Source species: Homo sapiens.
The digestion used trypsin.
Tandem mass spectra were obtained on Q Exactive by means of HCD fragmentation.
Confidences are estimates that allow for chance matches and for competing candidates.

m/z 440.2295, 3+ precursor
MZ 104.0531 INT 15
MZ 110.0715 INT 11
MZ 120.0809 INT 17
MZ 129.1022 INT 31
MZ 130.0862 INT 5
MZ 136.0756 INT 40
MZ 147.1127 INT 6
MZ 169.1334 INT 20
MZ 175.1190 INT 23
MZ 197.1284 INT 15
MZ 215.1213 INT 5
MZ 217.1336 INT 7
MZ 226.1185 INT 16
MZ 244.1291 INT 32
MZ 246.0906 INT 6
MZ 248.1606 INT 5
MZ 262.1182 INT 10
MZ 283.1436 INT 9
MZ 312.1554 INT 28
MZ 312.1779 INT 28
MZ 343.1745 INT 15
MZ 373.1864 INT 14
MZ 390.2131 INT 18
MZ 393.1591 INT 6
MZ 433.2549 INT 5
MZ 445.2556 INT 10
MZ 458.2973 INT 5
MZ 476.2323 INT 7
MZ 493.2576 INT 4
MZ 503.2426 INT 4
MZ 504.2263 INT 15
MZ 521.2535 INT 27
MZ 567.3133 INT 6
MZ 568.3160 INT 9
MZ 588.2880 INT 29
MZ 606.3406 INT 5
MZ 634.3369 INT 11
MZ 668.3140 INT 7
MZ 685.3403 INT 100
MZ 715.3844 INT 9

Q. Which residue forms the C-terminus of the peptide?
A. The residue is arginine (R).

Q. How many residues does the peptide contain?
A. Its length is 10 residues.

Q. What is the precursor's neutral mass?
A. 1317.667 Da, where the mass equals 3 times (m/z − 1.00728).

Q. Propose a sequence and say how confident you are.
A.
* KFNMIPFEHR [99%]

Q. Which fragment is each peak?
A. imm M (104.0531), imm H (110.0715), imm F (120.0809), y1 (175.1190), internal NM (246.0906), internal FN (262.1182), y2 (312.1779), y5^2 (343.1745), b3-NH3 (373.1864), b3 (390.2131), internal FNM (393.1591), a4 (493.2576), b4-H2O (503.2426), b4-NH3 (504.2263), b4 (521.2535), y4 (588.2880), a5 (606.3406), b5 (634.3369), y5-NH3 (668.3140), y5 (685.3403)

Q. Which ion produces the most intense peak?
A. mz=685.3403; ion=y5; description=the last 5 residues (PFEHR), charge 1+

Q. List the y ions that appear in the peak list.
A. y1, y2, y4 and y5.